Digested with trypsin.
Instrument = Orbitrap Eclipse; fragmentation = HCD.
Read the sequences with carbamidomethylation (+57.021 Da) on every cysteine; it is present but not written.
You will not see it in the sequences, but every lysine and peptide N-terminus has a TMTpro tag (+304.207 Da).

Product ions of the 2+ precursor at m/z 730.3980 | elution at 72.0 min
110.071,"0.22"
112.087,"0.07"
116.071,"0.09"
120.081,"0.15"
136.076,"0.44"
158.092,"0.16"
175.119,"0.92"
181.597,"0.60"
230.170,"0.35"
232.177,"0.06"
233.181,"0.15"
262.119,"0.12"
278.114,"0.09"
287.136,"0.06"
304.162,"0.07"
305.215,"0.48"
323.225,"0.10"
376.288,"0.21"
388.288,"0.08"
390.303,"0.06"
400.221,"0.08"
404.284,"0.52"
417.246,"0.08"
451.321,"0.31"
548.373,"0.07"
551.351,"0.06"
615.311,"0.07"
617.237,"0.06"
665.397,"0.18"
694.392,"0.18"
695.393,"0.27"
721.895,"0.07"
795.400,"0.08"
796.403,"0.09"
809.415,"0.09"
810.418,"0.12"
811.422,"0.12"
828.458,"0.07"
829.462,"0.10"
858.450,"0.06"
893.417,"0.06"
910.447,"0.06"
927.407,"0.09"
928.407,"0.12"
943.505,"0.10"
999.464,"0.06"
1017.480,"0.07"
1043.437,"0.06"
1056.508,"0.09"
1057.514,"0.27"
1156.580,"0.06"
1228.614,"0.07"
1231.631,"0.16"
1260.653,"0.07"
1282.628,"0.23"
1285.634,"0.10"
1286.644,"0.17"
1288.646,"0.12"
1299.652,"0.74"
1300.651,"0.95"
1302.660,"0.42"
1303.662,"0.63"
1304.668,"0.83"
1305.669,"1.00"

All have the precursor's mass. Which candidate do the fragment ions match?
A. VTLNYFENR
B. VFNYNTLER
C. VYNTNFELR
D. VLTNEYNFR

B, VFNYNTLER. Match counts for b and y ions: 3 for A, 9 for B, 4 for C and 3 for D.

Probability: 99%
Identified fragments:
m/z 112.087: imm. R-NH3
m/z 120.081: imm. F
m/z 136.076: imm. Y
m/z 158.092: y1-NH3
m/z 175.119: y1
m/z 287.136: y2-NH3
m/z 304.162: y2
m/z 305.215: whole tag
m/z 376.288: a1
m/z 400.221: y3-NH3
m/z 404.284: b1
m/z 417.246: y3
m/z 551.351: b2
m/z 615.311: y5-NH3
m/z 665.397: b3
m/z 795.400: y6
m/z 828.458: b4
m/z 1056.508: y8